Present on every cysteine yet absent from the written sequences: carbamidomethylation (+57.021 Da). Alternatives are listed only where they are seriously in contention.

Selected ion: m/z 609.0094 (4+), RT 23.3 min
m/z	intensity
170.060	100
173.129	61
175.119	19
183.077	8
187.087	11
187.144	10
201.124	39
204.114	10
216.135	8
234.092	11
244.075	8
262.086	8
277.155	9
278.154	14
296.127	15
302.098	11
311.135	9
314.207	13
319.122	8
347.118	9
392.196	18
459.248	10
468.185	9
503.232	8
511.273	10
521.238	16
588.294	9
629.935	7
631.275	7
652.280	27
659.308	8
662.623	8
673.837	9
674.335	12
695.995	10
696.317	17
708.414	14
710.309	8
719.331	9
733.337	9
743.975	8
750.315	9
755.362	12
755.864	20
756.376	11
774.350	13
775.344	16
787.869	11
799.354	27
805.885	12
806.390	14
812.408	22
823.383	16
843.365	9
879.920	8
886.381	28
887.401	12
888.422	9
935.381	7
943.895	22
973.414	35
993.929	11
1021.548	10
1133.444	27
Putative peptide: WCTVSNHEASKCSSFMENMK (confident)
Elemental formula: C100H153N29O34S4
Calculated mass: 2432.0018 Da
Precursor error: +2.8 ppm
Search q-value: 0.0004
Order not fixed by the main ion series: W1-C2, S5-N6, H7-E8, A9-S10, M19-K20
What each peak is: {"y2": 278.154, "a2": 319.122, "b2": 347.118, "y3": 392.196, "int. SNHE": 468.185, "y4-H2O": 503.232, "y4": 521.238, "y10^2": 631.275, "y5": 652.280, "y17^3": 662.623, "y12^2": 710.309, "y6": 799.354, "y14^2": 843.365, "y7": 886.381, "y16-NH3^2": 935.381, "y16^2": 943.895, "y8": 973.414, "y9": 1133.444}

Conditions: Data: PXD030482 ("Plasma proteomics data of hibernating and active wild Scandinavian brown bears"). The sample was obtained from Ursus arctos arctos. Sample conditions: material: blood plasma (EDTA); extract: 50K MWCO filter permeate. The proteins were cleaved with trypsin. The fragmentation method was HCD, and the measurements were made on Q Exactive HF.